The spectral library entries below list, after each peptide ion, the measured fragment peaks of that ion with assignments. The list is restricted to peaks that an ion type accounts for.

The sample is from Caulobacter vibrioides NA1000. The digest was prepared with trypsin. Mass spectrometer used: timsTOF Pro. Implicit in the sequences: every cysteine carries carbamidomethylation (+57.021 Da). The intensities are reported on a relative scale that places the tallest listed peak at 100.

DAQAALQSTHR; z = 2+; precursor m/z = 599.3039
271.139; 8 <int. AQA>
295.152; 4 <y_2-NH3>
297.119; 5 <b_3-H2O>
312.178; 11 <y_2>
315.130; 34 <b_3>
368.157; 4 <b_4-H2O>
369.140; 6 <b_4-NH3>
384.226; 3 <int. QAAL>
386.167; 26 <b_4>
413.225; 7 <y_3>
429.210; 5 <a_5>
439.193; 4 <b_5-H2O>
440.175; 6 <b_5-NH3>
457.204; 27 <b_5>
483.231; 5 <y_4-NH3>
500.258; 46 <y_4>
541.789; 6 <y_10^2>
570.292; 11 <b_6>
610.307; 4 <y_5-H2O>
611.288; 13 <y_5-NH3>
628.316; 73 <y_5>
741.399; 88 <y_6>
794.428; 3 <y_7-H2O>
795.408; 8 <y_7-NH3>
812.436; 100 <y_7>
883.474; 98 <y_8>
1011.535; 28 <y_9>
1197.598; 69 <parent>
Est. probability: 99%

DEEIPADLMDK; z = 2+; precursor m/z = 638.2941
217.081; 7 <a_2>
245.075; 18 <b_2>
259.092; 2 <int. EE>
262.138; 3 <y_2>
284.123; 6 <int. PAD>
346.125; 5 <a_3>
356.108; 3 <b_3-H2O>
374.119; 51 <b_3>
393.182; 3 <y_3>
397.208; 5 <int. IPAD>
459.211; 2 <a_4>
487.203; 3 <b_4>
506.264; 7 <y_4>
528.247; 5 <int. PADLM>
621.294; 5 <y_5>
643.273; 8 <int. PADLMD>
692.327; 5 <y_6>
789.382; 100 <y_7>
902.466; 10 <y_8>
1013.494; 1 <y_9-H2O>
1031.502; 3 <y_9>
Est. probability: 99%

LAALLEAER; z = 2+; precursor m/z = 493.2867
256.165; 8 <b_3>
298.212; 7 <int. ALL>
358.167; 6 <y_3-NH3>
375.205; 3 <y_3>
487.208; 9 <y_4-NH3>
504.240; 63 <y_4>
600.293; 5 <y_5-NH3>
617.327; 53 <y_5>
730.406; 25 <y_6>
801.448; 100 <y_7>
872.486; 44 <y_8>
Est. probability: 99%